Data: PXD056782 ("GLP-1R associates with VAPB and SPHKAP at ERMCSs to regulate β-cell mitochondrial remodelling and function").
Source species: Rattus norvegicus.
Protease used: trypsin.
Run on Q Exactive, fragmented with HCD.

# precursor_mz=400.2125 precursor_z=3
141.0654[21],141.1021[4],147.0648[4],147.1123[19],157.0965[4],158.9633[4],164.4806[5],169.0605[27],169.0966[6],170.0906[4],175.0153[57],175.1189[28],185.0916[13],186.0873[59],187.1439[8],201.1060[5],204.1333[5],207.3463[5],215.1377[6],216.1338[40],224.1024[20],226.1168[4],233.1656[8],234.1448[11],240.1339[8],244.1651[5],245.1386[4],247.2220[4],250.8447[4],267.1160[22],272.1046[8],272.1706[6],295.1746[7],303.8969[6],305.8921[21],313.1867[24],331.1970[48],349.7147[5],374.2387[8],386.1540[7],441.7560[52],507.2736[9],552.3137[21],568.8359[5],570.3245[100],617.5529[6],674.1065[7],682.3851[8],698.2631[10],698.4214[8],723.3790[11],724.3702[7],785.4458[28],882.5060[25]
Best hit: ANMPSKPAAPSK
Probability correct: 0.99
Lower-ranked matches: none in contention
Formula: C51H87N15O16S | Calculated monoisotopic mass: 1197.6176 Da | Mass error: -1.6 ppm | Matched intensity: 60% | Cleavages seen: 8 of 11 | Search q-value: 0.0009 | Source protein: Cytoskeleton-associated protein 5 (Ckap5, A0A8I6ALB1) | Location: 1078-1089 | Precursor neutral mass: 1197.616 Da | Order not shown by the fragments: A1-N2, P7-A9
What each peak is:
- 147.1123: y1
- 234.1448: y2
- 331.1970: y3
- 570.3245: y6
- 698.4214: y7
- 349.7147: y7²⁺
- 785.4458: y8
- 882.5060: y9
- 441.7560: y9²⁺
- 507.2736: y10²⁺
- 186.0873: b2
- 216.1338: y2-H2O
- 313.1867: y3-H2O
- 157.0965: y3-H2O²⁺
- 552.3137: y6-H2O
- 169.0605: b2-NH3
- 141.1021: internal-PA-CO
- 169.0966: internal-PA
- 185.0916: internal-PS
- 240.1339: internal-PAA